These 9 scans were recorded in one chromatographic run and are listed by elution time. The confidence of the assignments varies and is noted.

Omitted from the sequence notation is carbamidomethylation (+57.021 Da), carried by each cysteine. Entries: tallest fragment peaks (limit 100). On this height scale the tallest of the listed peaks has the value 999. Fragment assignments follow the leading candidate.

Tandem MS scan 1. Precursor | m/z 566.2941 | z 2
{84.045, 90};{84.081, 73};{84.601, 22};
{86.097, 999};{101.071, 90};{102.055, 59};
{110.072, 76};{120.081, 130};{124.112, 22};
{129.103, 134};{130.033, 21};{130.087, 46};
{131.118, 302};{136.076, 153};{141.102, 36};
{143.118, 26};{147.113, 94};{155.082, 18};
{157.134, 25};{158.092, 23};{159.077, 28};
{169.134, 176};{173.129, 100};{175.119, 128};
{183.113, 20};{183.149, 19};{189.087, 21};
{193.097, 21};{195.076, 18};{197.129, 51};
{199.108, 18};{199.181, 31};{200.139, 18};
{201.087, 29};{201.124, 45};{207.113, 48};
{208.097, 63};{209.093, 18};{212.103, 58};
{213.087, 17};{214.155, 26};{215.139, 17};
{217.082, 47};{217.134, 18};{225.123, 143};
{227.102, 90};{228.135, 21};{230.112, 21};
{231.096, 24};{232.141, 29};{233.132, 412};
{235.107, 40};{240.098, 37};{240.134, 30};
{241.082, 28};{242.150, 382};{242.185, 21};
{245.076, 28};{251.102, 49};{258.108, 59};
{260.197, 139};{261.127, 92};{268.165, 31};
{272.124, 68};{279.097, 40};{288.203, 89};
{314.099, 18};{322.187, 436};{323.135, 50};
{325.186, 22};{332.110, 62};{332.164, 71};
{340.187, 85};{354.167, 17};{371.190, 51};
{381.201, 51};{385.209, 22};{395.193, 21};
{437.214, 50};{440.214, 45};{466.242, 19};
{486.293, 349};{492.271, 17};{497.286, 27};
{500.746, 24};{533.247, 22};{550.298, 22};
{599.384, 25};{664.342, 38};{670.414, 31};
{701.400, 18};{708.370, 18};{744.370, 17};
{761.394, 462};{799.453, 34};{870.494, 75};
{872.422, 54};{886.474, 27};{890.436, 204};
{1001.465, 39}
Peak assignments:
mz,ion
175.119,y1+ +R
322.187,y2+ +F
437.214,y3+ +D
550.298,y4+ +L
664.342,y5+ +N
761.394,y6+ +P
381.201,y6++
890.436,y7+ +E
242.150,b2+ +LQ
371.190,b3+ +E
158.092,y1-NH3+
744.370,y6-NH3+
872.422,y7-H2O+
1001.465,y8-NH3+
500.746,y8-H2O++
225.123,b2-NH3+
354.167,b3-NH3+
214.155,a2+
199.108,internal EP-CO
200.139,internal NL-CO
209.093,internal EP-H2O
212.103,internal PN
227.102,internal EP
228.135,internal NL
230.112,internal QE-CO
240.098,internal QE-H2O
258.108,internal QE
325.186,internal PNL
440.214,internal PNLD
84.045,immonium E-H2O
86.097,immonium L/I
101.071,immonium Q
102.055,immonium E
120.081,immonium F
Peptide call: LQEPNLDFR
Confidence: firm
Monoisotopic mass: 1130.5720 Da
Bonds covered: 7 of 8
Source protein: MKIAA0225 protein (Nup205, Q6ZQG1)
Apparently also in the isolation window: M[+15.9949]IAEAIPELK, charge 2, m/z 565.81; its peaks: y1+ 147.113, y2+ 260.197, b2+ 261.127, b3+ 332.164, y4+ 486.293, y6+ 670.414, y7+ 799.453, y8+ 870.494

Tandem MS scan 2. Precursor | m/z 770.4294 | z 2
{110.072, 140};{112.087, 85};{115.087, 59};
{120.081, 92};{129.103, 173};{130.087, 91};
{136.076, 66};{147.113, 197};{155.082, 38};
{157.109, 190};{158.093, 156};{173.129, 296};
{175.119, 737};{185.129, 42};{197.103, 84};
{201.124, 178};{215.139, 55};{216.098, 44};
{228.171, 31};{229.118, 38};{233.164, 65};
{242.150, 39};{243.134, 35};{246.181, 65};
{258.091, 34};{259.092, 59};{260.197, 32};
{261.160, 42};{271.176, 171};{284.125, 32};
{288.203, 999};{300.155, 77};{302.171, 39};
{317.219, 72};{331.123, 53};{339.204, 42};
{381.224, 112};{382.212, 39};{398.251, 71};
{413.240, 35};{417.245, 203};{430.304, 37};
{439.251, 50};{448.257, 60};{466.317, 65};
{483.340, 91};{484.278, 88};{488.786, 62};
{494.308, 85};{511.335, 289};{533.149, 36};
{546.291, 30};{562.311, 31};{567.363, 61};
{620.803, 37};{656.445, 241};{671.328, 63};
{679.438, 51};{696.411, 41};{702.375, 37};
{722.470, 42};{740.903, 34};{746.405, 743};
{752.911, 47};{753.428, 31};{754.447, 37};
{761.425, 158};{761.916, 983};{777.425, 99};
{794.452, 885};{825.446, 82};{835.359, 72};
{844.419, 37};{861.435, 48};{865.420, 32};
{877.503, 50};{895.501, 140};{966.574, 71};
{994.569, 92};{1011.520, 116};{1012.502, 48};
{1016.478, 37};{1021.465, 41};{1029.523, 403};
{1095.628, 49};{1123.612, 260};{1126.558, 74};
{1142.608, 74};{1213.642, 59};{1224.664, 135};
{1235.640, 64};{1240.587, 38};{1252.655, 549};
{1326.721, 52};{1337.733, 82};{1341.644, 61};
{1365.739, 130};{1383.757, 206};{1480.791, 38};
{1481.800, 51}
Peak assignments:
mz,ion
175.119,y1+ +R
288.203,y2+ +L
417.245,y3+ +E
546.291,y4+ +E
746.405,y6+ +TV
861.435,y7+ +D
1029.523,y9+ +PA
1142.608,y10+ +L
1213.642,y11+ +A
1326.721,y12+ +I
1383.757,y13+ +G
398.251,b4+
511.335,b5+ +L
794.452,b8+ +PAD
895.501,b9+ +T
448.257,b9++
994.569,b10+ +V
1123.612,b11+ +E
562.311,b11++
1252.655,b12+ +E
1365.739,b13+ +L
157.109,y1-H2O+
158.093,y1-NH3+
271.176,y2-NH3+
1011.520,y9-H2O+
1012.502,y9-NH3+
197.103,b2-NH3+
381.224,b4-NH3+
494.308,b5-NH3+
777.425,b8-NH3+
439.251,b9-H2O++
488.786,b10-H2O++
483.340,a5+
966.574,a10+
1224.664,a12+
761.425,precursor-H2O++
761.916,precursor-NH3++
185.129,internal IA
215.139,internal EL-CO
229.118,internal VE
242.150,internal GIA
243.134,internal EL
259.092,internal EE
284.125,internal PAD
112.087,immonium R-NH3
Peptide call: RGIALPADTVEELR
Confidence: firm
Monoisotopic mass: 1538.8417 Da
Bonds covered: 12 of 13
Source protein: Adenosine deaminase (Ada, P03958)
Apparently also in the isolation window: SLTNDWEEHLAVK, charge 2, m/z 771.39; its peaks: y1+ 147.113, b2+ 201.124, y2+ 246.181, b3+ 302.171, y3+ 317.219, y4+ 430.304, y5+ 567.363, y7+ 825.446, y9+ 1126.558, y11+ 1341.644

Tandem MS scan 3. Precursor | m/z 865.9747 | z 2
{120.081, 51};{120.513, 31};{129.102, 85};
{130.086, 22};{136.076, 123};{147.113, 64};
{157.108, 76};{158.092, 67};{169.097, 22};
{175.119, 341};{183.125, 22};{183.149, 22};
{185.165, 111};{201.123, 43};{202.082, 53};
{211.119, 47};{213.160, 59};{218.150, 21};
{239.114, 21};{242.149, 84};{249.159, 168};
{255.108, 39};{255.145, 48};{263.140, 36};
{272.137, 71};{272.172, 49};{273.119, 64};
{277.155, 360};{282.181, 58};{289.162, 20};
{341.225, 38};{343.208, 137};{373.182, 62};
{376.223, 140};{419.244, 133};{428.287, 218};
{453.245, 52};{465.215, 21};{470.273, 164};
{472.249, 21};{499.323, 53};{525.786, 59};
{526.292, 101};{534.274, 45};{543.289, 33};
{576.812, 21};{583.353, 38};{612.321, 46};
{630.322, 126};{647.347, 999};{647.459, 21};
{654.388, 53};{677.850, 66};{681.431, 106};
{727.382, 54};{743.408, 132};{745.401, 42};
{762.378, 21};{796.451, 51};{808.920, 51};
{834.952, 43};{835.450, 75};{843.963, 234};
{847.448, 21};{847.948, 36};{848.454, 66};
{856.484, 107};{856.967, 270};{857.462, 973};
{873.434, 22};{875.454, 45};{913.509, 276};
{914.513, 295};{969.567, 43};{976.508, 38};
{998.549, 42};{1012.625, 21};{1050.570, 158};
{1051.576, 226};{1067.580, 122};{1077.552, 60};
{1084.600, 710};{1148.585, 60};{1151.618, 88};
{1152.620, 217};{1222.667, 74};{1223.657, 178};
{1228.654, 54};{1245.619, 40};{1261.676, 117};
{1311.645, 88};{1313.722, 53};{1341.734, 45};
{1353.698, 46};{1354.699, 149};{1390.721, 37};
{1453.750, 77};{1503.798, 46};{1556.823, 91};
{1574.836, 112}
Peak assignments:
mz,ion
175.119,y1+ +R
289.162,y2+ +N
647.347,y6+
762.378,y7+ +D
875.454,y8+ +L
976.508,y9+ +T
1077.552,y10+ +T
1148.585,y11+ +A
1261.676,y12+ +L
1390.721,y13+ +E
1503.798,y14+ +I
1574.836,y15+ +A
341.225,b3+ +RAI
470.273,b4+ +E
583.353,b5+ +L
654.388,b6+ +A
856.484,b8+ +TT
969.567,b9+ +L
1084.600,b10+ +D
1228.654,b12+ +GS
1341.734,b13+ +L
1556.823,b15+ +TN
157.108,y1-H2O+
158.092,y1-NH3+
272.137,y2-NH3+
373.182,y3-NH3+
630.322,y6-NH3+
743.408,y14-H2O++
211.119,b2-NH3+
453.245,b4-NH3+
1067.580,b10-NH3+
856.967,precursor-H2O++
857.462,precursor-NH3++
201.123,internal SL
Peptide call: RAIELATTLDGSLTNR
Confidence: firm
Monoisotopic mass: 1729.9323 Da
Bonds covered: 14 of 15
Source protein: N-alpha-acetyltransferase 15, NatA auxiliary subunit (Naa15, Q80UM3)

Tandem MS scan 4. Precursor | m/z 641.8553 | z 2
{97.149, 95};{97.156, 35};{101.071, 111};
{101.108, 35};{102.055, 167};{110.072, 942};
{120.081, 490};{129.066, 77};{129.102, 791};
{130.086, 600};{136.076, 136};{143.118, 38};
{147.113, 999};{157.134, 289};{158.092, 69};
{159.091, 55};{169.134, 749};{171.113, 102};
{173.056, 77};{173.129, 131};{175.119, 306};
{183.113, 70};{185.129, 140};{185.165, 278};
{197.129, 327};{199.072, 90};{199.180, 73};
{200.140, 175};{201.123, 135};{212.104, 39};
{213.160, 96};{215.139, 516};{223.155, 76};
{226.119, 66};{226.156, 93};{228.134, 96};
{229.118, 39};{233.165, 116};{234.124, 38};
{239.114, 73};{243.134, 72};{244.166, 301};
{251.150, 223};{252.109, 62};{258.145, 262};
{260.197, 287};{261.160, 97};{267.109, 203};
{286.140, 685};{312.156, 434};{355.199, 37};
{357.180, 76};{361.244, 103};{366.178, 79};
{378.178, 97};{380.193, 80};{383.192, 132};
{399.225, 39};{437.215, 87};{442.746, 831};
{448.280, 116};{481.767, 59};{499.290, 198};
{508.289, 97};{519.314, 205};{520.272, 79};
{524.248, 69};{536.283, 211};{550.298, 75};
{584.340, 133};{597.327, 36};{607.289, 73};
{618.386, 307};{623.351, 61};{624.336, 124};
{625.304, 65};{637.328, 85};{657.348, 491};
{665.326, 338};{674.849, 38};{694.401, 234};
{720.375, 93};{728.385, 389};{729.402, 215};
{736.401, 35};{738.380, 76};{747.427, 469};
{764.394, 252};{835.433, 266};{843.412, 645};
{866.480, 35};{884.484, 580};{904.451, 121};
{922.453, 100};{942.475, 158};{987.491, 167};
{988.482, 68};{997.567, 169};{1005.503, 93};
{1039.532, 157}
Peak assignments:
mz,ion
147.113,y1+ +K
260.197,y2+ +L
361.244,y3+ +T
448.280,y4+ +S
519.314,y5+ +A
618.386,y6+ +V
747.427,y7+ +E
884.484,y8+ +H
442.746,y8++
997.567,y9+ +L
499.290,y9++
584.340,y11++ +GL
173.056,b2+ +DG
286.140,b3+ +L
399.225,b4+ +L
536.283,b5+ +H
665.326,b6+ +E
764.394,b7+ +V
835.433,b8+ +A
129.102,y1-H2O+
130.086,y1-NH3+
866.480,y8-H2O+
904.451,b9-H2O+
1005.503,b10-H2O+
258.145,a3+
508.289,a5+
637.328,a6+
736.401,a7+
143.118,internal GL-CO
171.113,internal GL
197.129,internal TL-H2O
201.123,internal EV-CO
215.139,internal TL
223.155,internal LH-CO
229.118,internal EV
239.114,internal HE-CO
251.150,internal LH
267.109,internal HE
366.178,internal HEV
380.193,internal LHE
437.215,internal HEVA
101.108,immonium K
102.055,immonium E
110.072,immonium H
Peptide call: DGLLHEVASTLK
Confidence: firm
Monoisotopic mass: 1281.6929 Da
Bonds covered: 11 of 11
Source protein: Rho guanine nucleotide exchange factor 5 (Arhgef5, E9Q7D5)
Apparently also in the isolation window: EIPVDAPWQAR, charge 2, m/z 641.34; its peaks: y1+ 175.119, b2+ 243.134, y5+ 657.348, y6+ 728.385, y7+ 843.412, y8+ 942.475, y9+ 1039.532

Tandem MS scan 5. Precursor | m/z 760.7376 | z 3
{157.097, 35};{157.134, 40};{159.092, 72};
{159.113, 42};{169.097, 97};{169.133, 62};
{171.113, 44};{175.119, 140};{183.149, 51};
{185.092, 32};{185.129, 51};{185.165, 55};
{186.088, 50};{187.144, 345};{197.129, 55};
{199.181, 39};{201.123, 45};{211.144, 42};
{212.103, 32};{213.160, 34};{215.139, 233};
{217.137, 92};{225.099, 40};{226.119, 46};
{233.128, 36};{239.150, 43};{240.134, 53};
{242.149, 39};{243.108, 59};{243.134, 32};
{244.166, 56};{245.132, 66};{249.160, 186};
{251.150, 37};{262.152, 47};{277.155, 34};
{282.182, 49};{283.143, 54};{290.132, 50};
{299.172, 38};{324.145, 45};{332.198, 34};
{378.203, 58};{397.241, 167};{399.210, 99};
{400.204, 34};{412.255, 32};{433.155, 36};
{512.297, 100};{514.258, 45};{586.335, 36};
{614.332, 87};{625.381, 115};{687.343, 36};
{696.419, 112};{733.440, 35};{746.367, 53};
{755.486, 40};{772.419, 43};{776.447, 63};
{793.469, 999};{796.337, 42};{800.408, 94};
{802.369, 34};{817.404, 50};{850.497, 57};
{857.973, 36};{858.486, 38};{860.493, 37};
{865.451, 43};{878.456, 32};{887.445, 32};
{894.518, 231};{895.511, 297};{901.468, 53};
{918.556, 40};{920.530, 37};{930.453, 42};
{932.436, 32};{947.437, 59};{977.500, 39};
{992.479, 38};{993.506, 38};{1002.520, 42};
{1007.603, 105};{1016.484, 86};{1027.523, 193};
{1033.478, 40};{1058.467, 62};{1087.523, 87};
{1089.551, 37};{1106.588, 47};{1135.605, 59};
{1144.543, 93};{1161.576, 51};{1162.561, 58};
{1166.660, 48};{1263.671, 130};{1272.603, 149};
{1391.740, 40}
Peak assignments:
mz,ion
175.119,y1+ +R
860.493,y7+
1135.605,y9+ +FQ
1263.671,y10+ +Q
1391.740,y11+ +Q
857.973,y14++ +PIL
1002.520,y17++ +SDS
277.155,b2+ +YI
993.506,y17-H2O++
249.160,a2+
Peptide call: YISDSPILQQFQHNIHLAR
Confidence: fair

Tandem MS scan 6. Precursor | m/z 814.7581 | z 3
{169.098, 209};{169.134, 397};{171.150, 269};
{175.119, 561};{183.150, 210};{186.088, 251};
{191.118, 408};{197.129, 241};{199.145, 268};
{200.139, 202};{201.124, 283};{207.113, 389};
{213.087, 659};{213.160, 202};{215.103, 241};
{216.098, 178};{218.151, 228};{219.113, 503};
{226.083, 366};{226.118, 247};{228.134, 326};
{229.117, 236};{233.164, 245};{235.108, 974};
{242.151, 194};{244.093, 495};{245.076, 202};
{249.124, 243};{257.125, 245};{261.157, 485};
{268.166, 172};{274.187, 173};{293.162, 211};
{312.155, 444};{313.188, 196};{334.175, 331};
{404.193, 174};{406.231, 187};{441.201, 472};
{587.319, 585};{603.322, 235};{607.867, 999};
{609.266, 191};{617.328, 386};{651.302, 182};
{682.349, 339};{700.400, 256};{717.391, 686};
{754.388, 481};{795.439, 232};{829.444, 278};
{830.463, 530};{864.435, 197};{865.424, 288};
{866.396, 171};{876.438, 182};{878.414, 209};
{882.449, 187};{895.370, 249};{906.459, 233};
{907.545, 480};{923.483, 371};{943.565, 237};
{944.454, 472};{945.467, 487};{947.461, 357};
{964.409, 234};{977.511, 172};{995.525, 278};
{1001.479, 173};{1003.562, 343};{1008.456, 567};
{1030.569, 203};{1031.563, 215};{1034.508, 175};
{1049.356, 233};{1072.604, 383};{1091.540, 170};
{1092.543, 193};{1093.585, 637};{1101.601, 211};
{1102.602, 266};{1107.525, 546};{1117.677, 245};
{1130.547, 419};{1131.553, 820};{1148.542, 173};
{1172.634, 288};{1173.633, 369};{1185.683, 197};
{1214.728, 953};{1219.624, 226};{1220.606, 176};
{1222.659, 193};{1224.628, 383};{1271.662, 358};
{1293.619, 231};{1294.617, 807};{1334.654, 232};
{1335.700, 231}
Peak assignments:
mz,ion
261.157,y2+ +NK
617.328,y6+
754.388,y7+ +H
882.449,y8+ +Q
995.525,y9+ +L
1222.659,y11+ +NL
651.302,b7+
895.370,b9+ +ED
1008.456,b10+ +I
1107.525,b11+ +V
1220.606,b12+ +L
1334.654,b13+ +N
977.511,b19++
864.435,y8-H2O+
865.424,y8-NH3+
603.322,y11-NH3++
Peptide call: AAAWGGHEDIVLNLLQHGAEVNK
Confidence: firm
Monoisotopic mass: 2441.2452 Da
Bonds covered: 12 of 22
Source protein: Ankyrin repeat domain 50 (Ankrd50, F7BE84)
Apparently also in the isolation window: FAGQMGIQLFETSAK, charge 2, m/z 814.41; its peaks: y2+ 218.151, b2+ 219.113, b4+ 404.193, y4+ 406.231, y8+ 923.483, y10+ 1093.585, y11+ 1224.628

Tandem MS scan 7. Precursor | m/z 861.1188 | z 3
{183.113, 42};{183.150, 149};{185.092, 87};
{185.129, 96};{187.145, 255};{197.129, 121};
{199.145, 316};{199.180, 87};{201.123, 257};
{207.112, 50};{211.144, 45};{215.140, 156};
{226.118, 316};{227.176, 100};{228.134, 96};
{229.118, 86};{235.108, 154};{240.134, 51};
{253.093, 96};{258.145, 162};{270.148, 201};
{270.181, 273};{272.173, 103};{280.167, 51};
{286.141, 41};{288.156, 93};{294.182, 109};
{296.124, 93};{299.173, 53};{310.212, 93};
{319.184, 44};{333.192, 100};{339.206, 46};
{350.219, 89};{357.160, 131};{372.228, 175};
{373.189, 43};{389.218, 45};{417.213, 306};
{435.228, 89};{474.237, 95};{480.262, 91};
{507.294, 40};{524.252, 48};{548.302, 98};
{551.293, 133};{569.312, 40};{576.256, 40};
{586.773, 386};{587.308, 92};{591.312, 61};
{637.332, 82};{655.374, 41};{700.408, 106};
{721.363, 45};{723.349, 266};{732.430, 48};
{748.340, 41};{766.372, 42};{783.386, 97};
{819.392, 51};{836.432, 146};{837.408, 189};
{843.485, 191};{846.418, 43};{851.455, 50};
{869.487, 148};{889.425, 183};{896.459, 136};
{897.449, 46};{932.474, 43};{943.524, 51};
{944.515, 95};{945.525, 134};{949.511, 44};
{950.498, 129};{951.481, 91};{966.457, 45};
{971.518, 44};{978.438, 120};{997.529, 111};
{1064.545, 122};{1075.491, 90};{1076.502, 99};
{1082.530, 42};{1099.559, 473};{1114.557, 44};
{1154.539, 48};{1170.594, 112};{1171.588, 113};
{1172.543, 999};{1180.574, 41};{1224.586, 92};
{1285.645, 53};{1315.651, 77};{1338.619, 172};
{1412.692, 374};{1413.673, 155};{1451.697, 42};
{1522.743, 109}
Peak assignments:
mz,ion
272.173,y2+ +PR
889.425,y7+
1099.559,y9+ +PI
1315.651,y11+ +SE
1412.692,y12+ +P
227.176,b2+ +IL
700.408,b6+
228.134,y4-NH3++
1082.530,y9-NH3+
310.212,b3-H2O+
569.312,b5-H2O+
199.180,a2+
Peptide call: ILTCVLLPQMPSEPICQESLPR
Confidence: good
Monoisotopic mass: 2580.3114 Da
Bonds covered: 7 of 21
Source protein: Leucine-rich repeat-containing protein 1 (Lrrc1, Q80VQ1)

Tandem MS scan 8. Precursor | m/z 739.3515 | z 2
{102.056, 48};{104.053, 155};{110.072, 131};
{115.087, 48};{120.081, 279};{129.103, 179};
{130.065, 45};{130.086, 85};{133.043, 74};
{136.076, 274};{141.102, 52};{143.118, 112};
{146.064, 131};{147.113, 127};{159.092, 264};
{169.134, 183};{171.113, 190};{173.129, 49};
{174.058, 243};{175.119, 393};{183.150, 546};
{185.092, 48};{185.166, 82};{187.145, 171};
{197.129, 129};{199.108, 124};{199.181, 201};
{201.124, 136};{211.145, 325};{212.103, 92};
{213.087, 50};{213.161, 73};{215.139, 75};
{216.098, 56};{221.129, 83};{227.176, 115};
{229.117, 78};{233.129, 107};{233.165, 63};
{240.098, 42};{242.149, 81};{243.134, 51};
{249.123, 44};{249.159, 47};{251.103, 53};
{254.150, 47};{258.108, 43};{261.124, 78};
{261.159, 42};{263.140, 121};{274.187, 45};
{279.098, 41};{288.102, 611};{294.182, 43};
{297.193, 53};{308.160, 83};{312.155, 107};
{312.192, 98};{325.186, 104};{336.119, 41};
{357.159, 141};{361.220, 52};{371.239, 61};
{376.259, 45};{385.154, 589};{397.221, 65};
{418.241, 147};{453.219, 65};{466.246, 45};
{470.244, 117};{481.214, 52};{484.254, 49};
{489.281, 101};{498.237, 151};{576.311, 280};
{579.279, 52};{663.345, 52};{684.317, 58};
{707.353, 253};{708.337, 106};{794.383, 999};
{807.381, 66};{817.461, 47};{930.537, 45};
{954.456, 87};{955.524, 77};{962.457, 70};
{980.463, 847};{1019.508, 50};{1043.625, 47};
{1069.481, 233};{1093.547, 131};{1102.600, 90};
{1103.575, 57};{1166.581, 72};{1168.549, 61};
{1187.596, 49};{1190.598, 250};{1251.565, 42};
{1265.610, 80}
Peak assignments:
mz,ion
175.119,y1+ +R
274.187,y2+ +V
361.220,y3+ +S
418.241,y4+ +G
489.281,y5+ +A
576.311,y6+ +S
707.353,y7+ +M
794.383,y8+ +S
980.463,y9+ +W
1093.547,y10+ +L
1190.598,y11+ +P
174.058,b1+ +[+42.0106]-M
288.102,b2+ +N
385.154,b3+ +P
498.237,b4+ +L
684.317,b5+ +W
962.457,y9-H2O+
481.214,b4-NH3+
146.064,a1+
357.159,a3+
470.244,a4+
183.150,internal PL-CO
211.145,internal PL
212.103,internal NP
216.098,internal SAG
325.186,internal NPL
397.221,internal PLW
484.254,internal PLWS
104.053,immonium M
159.092,immonium W
Peptide call: [+42.0106]-MNPLWSMSAGSVR
Confidence: firm
Monoisotopic mass: 1476.6854 Da
Bonds covered: 12 of 12
Source protein: AKT-interacting protein (Aktip, Q64362)

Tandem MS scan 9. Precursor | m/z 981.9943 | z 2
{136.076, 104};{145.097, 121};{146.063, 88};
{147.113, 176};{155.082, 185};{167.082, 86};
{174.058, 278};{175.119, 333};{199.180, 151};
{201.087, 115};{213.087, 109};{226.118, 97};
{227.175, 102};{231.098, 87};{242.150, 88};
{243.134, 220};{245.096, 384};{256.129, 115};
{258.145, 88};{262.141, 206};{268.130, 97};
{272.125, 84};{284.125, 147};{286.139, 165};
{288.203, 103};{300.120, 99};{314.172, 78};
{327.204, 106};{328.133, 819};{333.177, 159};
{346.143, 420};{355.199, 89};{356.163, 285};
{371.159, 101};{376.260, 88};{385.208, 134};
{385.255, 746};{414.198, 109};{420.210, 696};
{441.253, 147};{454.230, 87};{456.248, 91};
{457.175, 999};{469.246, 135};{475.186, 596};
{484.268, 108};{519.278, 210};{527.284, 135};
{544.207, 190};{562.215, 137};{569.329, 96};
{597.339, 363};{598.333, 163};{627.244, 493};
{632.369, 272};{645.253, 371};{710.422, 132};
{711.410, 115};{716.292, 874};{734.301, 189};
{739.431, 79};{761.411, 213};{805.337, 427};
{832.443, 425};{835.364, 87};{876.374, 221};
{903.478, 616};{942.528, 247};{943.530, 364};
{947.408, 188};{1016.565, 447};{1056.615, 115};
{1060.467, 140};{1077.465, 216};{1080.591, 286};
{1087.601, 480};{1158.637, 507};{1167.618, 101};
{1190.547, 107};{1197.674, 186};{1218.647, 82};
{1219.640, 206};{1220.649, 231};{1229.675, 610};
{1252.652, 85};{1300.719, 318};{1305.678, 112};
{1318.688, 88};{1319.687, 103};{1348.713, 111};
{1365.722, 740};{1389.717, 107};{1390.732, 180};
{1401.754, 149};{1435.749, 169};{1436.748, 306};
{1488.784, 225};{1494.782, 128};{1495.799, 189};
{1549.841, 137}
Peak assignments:
mz,ion
147.113,y1+ +K
262.141,y2+ +D
333.177,y3+ +A
420.210,y4+ +S
519.278,y5+ +V
632.369,y6+ +L
761.411,y7+ +E
832.443,y8+ +A
903.478,y9+ +A
1016.565,y10+ +I
1087.601,y11+ +A
1158.637,y12+ +A
1229.675,y13+ +A
1300.719,y14+ +A
1401.754,y15+ +T
1488.784,y16+ +S
174.058,b1+ +[+42.0106]-M
245.096,b2+ +A
346.143,b3+ +T
475.186,b4+ +E
562.215,b5+ +S
734.301,b7+ +TA
805.337,b8+ +A
876.374,b9+ +A
947.408,b10+ +A
328.133,b3-H2O+
457.175,b4-H2O+
544.207,b5-H2O+
645.253,b6-H2O+
716.292,b7-H2O+
146.063,a1+
201.087,internal AE
213.087,internal TE-H2O
231.098,internal TE
243.134,internal EL
258.145,internal VSA
272.125,internal AAE
314.172,internal AEL
327.204,internal AAAI
385.208,internal IAAE
Peptide call: [+42.0106]-MATESTAAAAIAAELVSADK
Confidence: firm
Monoisotopic mass: 1961.9616 Da
Bonds covered: 19 of 19
Source protein: Nuclear autoantigenic sperm protein (Nasp, Q99MD9)

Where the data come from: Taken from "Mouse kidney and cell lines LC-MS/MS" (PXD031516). The sample was obtained from Mus musculus. Tissue lysed, protein reduced/alkylated, digested (Trypsin/Lys-C on S-traps or LysN in urea), MCX/C18 cleanup; nanoLC C18 on Q Exactive Plus (top10 DDA) or EvoSep One with Orbitrap Fusion (DIA, 16 m/z windows). Experimental condition: genotype: wild type. Cleavage enzyme: trypsin. MS/MS fragmentation: HCD.